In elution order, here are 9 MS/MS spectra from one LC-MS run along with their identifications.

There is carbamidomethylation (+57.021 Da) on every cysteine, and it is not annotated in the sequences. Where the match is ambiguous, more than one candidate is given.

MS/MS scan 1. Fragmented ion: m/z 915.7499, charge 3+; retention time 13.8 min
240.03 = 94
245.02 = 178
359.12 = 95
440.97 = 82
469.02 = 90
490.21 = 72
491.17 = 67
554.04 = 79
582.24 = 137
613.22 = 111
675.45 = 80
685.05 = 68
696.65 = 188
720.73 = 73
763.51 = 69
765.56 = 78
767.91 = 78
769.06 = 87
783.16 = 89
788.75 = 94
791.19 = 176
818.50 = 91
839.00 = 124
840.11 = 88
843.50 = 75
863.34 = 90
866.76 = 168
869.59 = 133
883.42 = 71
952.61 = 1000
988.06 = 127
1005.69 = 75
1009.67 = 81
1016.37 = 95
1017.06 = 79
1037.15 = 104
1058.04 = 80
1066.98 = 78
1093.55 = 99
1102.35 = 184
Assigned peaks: 359.12 (y3 +ALR), 788.75 (y16^2+), 952.61 (y19^2+ +PET), 988.06 (y20^2+ +A), 1016.37 (y21^2+ +G), 1066.98 (y22^2+ +T), 1102.35 (y23^2+ +A), 245.02 (b2 +DE), 613.22 (b6), 791.19 (b16^2+), 1058.04 (y22-H2O^2+), 1093.55 (y23-H2O^2+)
Rank 1: DEEPAATGAPETPEADGGGHTTSHAALR
Reliability: probable
Other contenders: -
Mods: none
Chemical formula: C112H173N35O46
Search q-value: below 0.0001
Source protein: QKR58E-1 (qkr58E-1, O44435)
Order not fixed by the main ion series: D1-E2, E3-A5, P10-T12, P13-D16, G17-A25, A26-R28

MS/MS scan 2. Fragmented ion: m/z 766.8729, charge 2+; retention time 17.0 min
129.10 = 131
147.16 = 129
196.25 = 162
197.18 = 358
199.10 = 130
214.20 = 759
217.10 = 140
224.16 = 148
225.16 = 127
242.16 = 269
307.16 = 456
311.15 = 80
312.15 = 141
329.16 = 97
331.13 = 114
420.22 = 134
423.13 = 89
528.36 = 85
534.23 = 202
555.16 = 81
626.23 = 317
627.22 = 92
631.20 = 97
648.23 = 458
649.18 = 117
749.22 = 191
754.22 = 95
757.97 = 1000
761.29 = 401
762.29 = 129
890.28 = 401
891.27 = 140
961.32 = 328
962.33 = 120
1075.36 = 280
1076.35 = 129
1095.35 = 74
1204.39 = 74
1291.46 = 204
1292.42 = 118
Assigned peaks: 147.16 (y1 +K), 307.16 (y2 +C), 420.22 (y3 +L), 534.23 (y4 +N), 648.23 (y5 +N), 761.29 (y6 +I), 890.28 (y7 +E), 961.32 (y8 +A), 1075.36 (y9 +N), 1204.39 (y10 +E), 1291.46 (y11 +S), 242.16 (b2 +QL), 329.16 (b3 +S), 129.10 (y1-H2O), 631.20 (y5-NH3), 224.16 (b2-H2O), 311.15 (b3-H2O), 312.15 (b3-NH3), 555.16 (b5-NH3), 626.23 (b6-NH3), 754.22 (b7-H2O), 1095.35 (b10-H2O), 214.20 (a2), 757.97 (prec-H2O^2+), 627.22 (b6-NH3 13C), 649.18 (y5 13C), 762.29 (y6 13C), 891.27 (y7 13C), 962.33 (y8 13C), 1076.35 (y9 13C), 1292.42 (y11 13C)
Rank 1: QLSENAEINNLCK
Reliability: secure
Other contenders: -
Mods: only the fixed ones
Chemical formula: C62H105N19O24S
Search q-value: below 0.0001
Source protein: DNA topoisomerase 2 (Top2, P15348)
Order not fixed by the main ion series: Q1-L2

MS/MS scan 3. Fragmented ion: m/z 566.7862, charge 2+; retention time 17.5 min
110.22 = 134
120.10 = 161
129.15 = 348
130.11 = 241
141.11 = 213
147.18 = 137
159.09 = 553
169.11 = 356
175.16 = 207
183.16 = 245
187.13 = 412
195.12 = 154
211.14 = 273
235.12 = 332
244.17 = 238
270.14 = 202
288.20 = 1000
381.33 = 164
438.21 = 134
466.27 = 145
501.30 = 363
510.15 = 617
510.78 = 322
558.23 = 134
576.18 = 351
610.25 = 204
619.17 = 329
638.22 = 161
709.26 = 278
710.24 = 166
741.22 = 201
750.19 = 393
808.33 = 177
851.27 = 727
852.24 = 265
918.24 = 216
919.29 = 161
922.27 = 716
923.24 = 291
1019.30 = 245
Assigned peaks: 175.16 (y1 +R), 288.20 (y2 +L), 619.17 (y5 +SED), 750.19 (y6 +M), 851.27 (y7 +T), 922.27 (y8 +A), 1019.30 (y9 +P), 510.15 (y9^2+), 211.14 (b2 +LP), 270.14 (y2-H2O), 183.16 (a2), 852.24 (y7 13C), 923.24 (y8 13C)
Rank 1: LPATMSEDLR
Reliability: secure
Other contenders: -
Mods: none
Chemical formula: C47H81N13O17S
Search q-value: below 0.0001
Source protein: ATP-dependent helicase brm (brm, P25439)
Order not fixed by the main ion series: S6-D8

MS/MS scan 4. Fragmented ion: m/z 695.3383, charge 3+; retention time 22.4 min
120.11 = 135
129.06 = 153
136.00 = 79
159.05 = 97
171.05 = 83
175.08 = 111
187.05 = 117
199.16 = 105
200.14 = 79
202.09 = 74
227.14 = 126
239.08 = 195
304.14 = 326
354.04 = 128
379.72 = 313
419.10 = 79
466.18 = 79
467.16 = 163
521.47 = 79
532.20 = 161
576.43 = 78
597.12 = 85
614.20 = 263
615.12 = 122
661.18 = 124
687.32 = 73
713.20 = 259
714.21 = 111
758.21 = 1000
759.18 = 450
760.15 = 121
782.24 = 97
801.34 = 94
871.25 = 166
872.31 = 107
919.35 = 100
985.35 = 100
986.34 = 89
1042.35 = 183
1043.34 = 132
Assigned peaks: 175.08 (y1 +R), 304.14 (y2 +E), 419.10 (y3 +D), 532.20 (y4 +I), 661.18 (y5 +E), 758.21 (y6 +P), 379.72 (y6^2+), 871.25 (y7 +L), 985.35 (y8 +N), 239.08 (b2 +TH), 354.04 (b3 +D), 467.16 (b4 +L), 614.20 (b5 +F), 713.20 (b6 +V), 782.24 (b7-H2O), 1042.35 (b9 or y9), 615.12 (b5 13C), 714.21 (b6 13C), 759.18 (y6 13C), 872.31 (y7 13C)
Rank 1: THDLFVSNQGNLPEIDER
Reliability: secure
Other contenders: -
Mods: none
Chemical formula: C89H138N26O32
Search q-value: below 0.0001
Source protein: Pleiotropic regulator 1 (Tango4, Q9VYQ9)
Order not fixed by the main ion series: T1-H2, S7-G10

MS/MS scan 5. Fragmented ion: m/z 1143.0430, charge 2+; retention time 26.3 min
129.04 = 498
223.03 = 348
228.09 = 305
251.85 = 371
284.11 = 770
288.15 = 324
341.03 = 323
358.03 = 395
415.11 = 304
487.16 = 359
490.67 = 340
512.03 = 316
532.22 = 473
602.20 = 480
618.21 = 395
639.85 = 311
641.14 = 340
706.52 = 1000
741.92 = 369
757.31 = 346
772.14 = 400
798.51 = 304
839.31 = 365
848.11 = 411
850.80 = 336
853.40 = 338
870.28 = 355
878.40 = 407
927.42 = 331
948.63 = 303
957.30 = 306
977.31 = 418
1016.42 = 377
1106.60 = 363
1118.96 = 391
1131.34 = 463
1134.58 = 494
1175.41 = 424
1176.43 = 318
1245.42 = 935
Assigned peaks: 288.15 (y2 +IR), 618.21 (y5 +AQM), 848.11 (y7 +ET), 1245.42 (y10 +PNW), 757.31 (y13^2+ +PGN), 284.11 (b3 +VAL), 415.11 (b4 +M), 772.14 (b7 +NQD), 512.03 (b5-NH3)
Rank 1: VALMNQDPGNPNWETAQMIR
Reliability: probable
Other contenders: -
Mods: none
Chemical formula: C97H153N29O31S2
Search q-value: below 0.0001
Source protein: Kinesin-like protein Klp10A (Klp10A, Q960Z0)
Order not fixed by the main ion series: V1-L3, N5-D7, P8-N10, P11-W13, E14-T15, A16-M18, I19-R20

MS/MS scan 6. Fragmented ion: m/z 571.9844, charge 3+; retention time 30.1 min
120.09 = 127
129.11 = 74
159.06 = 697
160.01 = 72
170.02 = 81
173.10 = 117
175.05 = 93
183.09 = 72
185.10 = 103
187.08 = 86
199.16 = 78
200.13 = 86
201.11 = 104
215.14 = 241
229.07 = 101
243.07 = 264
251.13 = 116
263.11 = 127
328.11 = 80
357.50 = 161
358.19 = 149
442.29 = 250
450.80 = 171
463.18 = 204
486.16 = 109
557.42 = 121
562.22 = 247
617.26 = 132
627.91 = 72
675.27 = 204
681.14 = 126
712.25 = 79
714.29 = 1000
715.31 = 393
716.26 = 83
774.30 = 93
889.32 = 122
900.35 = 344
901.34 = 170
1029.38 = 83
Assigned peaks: 463.18 (y4), 562.22 (y5 +V), 675.27 (y6 +L), 774.30 (y7 +V), 889.32 (y8 +D), 200.13 (b2 +AQ), 712.25 (b7), 358.19 (y3-H2O), 183.09 (b2-NH3), 617.26 (b12-H2O^2+), 229.07 (a3), 328.11 (a4)
Rank 1: AQGVLENLDVLVSQTK
Reliability: probable
Other contenders: -
Mods: none
Chemical formula: C74H128N20O26
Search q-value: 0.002
Source protein: Signal recognition particle subunit SRP68 (Srp68, Q9VSS2)
Order not fixed by the main ion series: A1-Q2, G3-N7, S13-K16

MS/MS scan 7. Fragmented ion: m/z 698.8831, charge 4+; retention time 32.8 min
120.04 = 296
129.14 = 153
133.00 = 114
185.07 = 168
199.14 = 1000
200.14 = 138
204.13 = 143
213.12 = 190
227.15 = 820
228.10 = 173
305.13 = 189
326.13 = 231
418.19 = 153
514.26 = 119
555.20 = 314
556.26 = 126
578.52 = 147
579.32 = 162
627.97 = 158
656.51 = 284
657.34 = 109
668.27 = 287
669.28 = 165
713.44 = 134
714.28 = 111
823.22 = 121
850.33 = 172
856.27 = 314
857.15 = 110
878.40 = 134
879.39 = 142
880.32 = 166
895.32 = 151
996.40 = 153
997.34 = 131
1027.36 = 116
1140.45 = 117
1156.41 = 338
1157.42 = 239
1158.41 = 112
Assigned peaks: 204.13 (y2 +GK), 305.13 (y3 +T), 418.19 (y4 +L), 555.20 (y5 +H), 668.27 (y6 +I), 895.32 (y8 +NI), 996.40 (y9 +T), 1156.41 (y10 +C), 823.22 (y22^3+), 856.27 (y23^3+ +V), 227.15 (b2 +IL), 326.13 (b3 +V), 878.40 (y8-NH3), 199.14 (a2), 120.04 (Imm-F), 556.26 (y5 13C), 669.28 (y6 13C), 1157.42 (y10 13C)
Rank 1: ILVLISHSQDFLNGVCTNIIHLTGK
Reliability: secure
Other contenders: -
Mods: only the fixed ones
Chemical formula: C125H206N34O36S
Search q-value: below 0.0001
Source protein: ATP-binding cassette sub-family F member 2 (Dmel\CG9281, Q9VXR5)
Order not fixed by the main ion series: L4-V15, N18-I19, G24-K25

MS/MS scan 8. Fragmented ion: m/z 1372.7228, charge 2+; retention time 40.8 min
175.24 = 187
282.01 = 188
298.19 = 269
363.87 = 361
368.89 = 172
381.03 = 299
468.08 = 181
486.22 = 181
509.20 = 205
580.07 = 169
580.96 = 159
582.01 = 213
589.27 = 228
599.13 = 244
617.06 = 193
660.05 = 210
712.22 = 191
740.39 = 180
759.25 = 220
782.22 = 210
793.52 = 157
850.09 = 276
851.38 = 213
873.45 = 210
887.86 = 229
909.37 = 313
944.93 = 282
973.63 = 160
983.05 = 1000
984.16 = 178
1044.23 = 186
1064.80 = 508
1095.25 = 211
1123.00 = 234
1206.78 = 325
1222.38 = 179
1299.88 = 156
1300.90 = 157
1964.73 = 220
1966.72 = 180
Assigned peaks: 175.24 (y1 +R), 759.25 (y6), 873.45 (y7 +N), 1964.73 (y17), 983.05 (y17^2+), 1064.80 (y18^2+ +Y), 1222.38 (y21^2+ +DSL), 617.06 (b6), 486.22 (b5-H2O), 599.13 (b6-H2O), 589.27 (a6)
Rank 1: SVDDSLYPIAVLIDELKNEDVQLR
Reliability: probable
Other contenders: -
Mods: none
Chemical formula: C121H198N30O42
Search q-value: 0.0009
Source protein: Serine/threonine-protein phosphatase PP2A 65 kDa regulatory subunit (Pp2A-29B, P36179)
Order not fixed by the main ion series: S1-D3, D4-L6, P8-K17, E19-L23

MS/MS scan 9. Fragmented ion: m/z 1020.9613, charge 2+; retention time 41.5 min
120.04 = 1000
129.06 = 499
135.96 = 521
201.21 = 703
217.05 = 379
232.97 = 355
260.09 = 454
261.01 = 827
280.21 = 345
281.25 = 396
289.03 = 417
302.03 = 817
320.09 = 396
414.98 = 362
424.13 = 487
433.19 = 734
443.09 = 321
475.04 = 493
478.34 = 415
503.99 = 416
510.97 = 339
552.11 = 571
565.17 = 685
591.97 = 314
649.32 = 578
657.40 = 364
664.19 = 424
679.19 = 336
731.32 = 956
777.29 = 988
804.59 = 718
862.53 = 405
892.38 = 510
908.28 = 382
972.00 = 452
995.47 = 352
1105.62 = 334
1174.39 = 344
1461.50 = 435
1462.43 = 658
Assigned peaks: 260.09 (y2 +IK), 478.34 (y4 +SM), 565.17 (y5 +S), 664.19 (y6 +V), 777.29 (y7 +I), 892.38 (y8 +D), 1461.50 (y13), 731.32 (y13^2+), 862.53 (y15^2+ +DF), 261.01 (b2 +ME), 433.19 (b4 +GD), 129.06 (y1-H2O), 414.98 (b4-H2O), 232.97 (a2), 120.04 (Imm-F)
Rank 1: MEGDFPDDLEDIVSSMIK
Reliability: secure
Other contenders: -
Mods: none
Chemical formula: C87H137N19O33S2
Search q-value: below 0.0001
Source protein: Nuclear receptor coactivator 6, isoform F (Ncoa6, A8DYV5)
Order not fixed by the main ion series: M1-E2, P6-E10, S15-M16, I17-K18

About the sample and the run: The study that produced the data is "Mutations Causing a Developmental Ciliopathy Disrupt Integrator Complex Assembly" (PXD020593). The study covers Drosophila melanogaster and Homo sapiens. Experimental condition: strain: S2. Cleaved with trypsin. MS/MS acquired on Orbitrap Fusion. The fragment scans are low resolution (about ±0.5 m/z).